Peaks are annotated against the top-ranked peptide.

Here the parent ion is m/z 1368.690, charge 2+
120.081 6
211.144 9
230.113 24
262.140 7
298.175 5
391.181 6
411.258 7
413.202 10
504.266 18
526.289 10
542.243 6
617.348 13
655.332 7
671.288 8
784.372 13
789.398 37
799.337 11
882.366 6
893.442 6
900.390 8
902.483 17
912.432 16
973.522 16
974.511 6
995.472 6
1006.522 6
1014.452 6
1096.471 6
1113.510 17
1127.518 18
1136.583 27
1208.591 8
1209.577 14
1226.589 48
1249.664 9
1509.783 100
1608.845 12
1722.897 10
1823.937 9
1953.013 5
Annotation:
- 262.140: y2 +DK
- 391.181: y3 +E
- 504.266: y4 +L
- 617.348: y5 +I
- 789.398: y7 +GD
- 902.483: y8 +I
- 973.522: y9 +A
- 1136.583: y10 +Y
- 1249.664: y11 +I
- 1509.783: y13 +PY
- 1608.845: y14 +V
- 1722.897: y15 +N
- 1823.937: y16 +T
- 211.144: b2 +IP
- 411.258: b4 +VT
- 526.289: b5 +D
- 655.332: b6 +E
- 784.372: b7 +E
- 912.432: b8 +Q
- 1127.518: b10 +TN
- 1226.589: b11 +V
- 995.472: b9-H2O
- 1208.591: b11-H2O
- 1209.577: b11-NH3
- 230.113: int QT
- 298.175: int PVT
- 413.202: int PVTD
- 542.243: int PVTDE
- 671.288: int PVTDEE
Sequences that fit:
  IPVTDEEQTNVPYIYAIGDILEDK with an M+1 precursor, 0.90
Theoretical neutral mass: 2734.3589 Da; Backbone bonds with an ion: 18 of 23; Taxon: Homo sapiens; Observed mass: 2735.365 Da (M+1 peak); Residues whose order the peaks leave open: I1-P2, V3-T4, P12-Y13, G18-D19, D23-K24

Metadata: The analysed material came from Homo sapiens. Conditions of this sample: strain: RPE-1; material: cells; time: 32 h chase. Proteins were subjected to digestion with trypsin. Fragment ions were generated by HCD.